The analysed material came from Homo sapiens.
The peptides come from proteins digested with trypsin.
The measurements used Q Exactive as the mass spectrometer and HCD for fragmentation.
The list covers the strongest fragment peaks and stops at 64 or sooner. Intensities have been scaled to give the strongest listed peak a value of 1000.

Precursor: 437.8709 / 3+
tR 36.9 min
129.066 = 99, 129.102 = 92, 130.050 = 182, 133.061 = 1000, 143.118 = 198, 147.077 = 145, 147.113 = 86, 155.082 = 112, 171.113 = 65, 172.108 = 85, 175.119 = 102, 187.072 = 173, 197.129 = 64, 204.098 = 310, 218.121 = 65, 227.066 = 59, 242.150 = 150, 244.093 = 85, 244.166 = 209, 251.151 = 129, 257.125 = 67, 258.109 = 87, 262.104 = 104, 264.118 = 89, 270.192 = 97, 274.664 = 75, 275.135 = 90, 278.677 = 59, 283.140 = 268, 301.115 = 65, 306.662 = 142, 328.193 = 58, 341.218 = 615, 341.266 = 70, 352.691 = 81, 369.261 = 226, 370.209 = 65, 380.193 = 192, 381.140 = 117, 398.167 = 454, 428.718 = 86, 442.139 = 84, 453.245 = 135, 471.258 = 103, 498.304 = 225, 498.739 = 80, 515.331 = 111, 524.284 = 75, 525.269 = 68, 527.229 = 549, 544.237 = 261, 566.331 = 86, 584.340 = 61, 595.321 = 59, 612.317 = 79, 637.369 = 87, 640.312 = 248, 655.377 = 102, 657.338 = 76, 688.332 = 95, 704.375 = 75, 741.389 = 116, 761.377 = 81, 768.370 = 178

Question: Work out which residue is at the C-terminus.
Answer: That is glutamine (Q).

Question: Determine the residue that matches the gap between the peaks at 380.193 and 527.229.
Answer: The peaks are 147.036 apart, matching methionine (M) with oxidation with residue mass 147.035.

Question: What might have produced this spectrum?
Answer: IHEM(ox)LQPGQDQ
Probability: 99%
Other contenders: none found

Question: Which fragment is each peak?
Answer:
- b(4), 527.229
- int(PGQD), 398.167
- int(QPG), 283.140
- y(5), 544.237
- b(5), 640.312
- b(3), 380.193
- y(1)-NH3, 130.050
- b(6), 768.370
- y(1), 147.077
- b(2), 251.151
- y(2), 262.104
- y(1)-H2O, 129.066
- b(4)^2+, 264.118
- y(2)-H2O, 244.093
- a(5), 612.317
- b(6)-CH4SO, 704.375
- int(GQD), 301.115